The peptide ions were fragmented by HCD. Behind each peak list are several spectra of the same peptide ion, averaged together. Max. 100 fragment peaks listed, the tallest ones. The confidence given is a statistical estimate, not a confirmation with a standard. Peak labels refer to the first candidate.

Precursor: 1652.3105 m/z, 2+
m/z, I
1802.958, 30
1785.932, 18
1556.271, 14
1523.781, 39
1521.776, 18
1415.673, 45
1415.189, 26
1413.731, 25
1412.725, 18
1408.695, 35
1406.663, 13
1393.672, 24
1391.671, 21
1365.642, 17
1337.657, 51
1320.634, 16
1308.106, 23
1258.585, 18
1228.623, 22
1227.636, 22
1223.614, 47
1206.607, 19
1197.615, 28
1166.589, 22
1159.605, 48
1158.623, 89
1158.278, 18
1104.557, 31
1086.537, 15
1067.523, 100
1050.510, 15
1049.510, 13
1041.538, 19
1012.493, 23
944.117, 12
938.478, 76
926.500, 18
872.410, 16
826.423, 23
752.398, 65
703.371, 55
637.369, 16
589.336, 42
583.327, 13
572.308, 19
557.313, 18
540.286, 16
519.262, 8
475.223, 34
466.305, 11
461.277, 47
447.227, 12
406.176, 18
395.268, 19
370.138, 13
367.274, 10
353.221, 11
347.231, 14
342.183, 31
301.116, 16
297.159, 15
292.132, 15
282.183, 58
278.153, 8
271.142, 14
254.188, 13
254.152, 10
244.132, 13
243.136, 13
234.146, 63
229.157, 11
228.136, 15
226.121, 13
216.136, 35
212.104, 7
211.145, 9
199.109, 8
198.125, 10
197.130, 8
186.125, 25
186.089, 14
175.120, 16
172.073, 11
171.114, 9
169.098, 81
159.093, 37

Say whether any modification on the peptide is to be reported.
Yep: carbamidomethylation on C3 and carbamidomethylation on C11.

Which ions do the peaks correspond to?
- 234.146: y2+
- 347.231: y3+
- 461.277: y4+
- 589.336: y5+
- 752.398: y6+
- 938.478: y7+
- 1067.523: y8+
- 1166.589: y9+
- 1223.614: y10+
- 1337.657: y11+
- 1408.695: y12+
- 1521.776: y13+
- 1802.958: y16+
- 199.109: b2+
- 216.136: y2-H2O+
- 572.308: y5-NH3+
- 1049.510: y8-H2O+
- 1320.634: y11-NH3+
- 1391.671: y12-NH3+
- 1785.932: y16-NH3+
- 171.114: a2+
- 271.142: internal NGV
- 282.183: internal PAI
- 342.183: internal ANGV
- 395.268: internal PAIL
- 406.176: internal YQN
- 466.305: internal PAILA
- 519.262: internal YQNI
- 159.093: immonium W
- 1050.510: y8-H2O+ isotope

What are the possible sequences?
PTC[+57.0215]VNNVETLC[+57.0215]NVPAILANGVEWYQNISK, firm, 98%

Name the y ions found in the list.
y2, y3, y4, y5, y6, y7, y8, y9, y10, y11, y12, y13 and y16.

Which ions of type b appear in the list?
b2.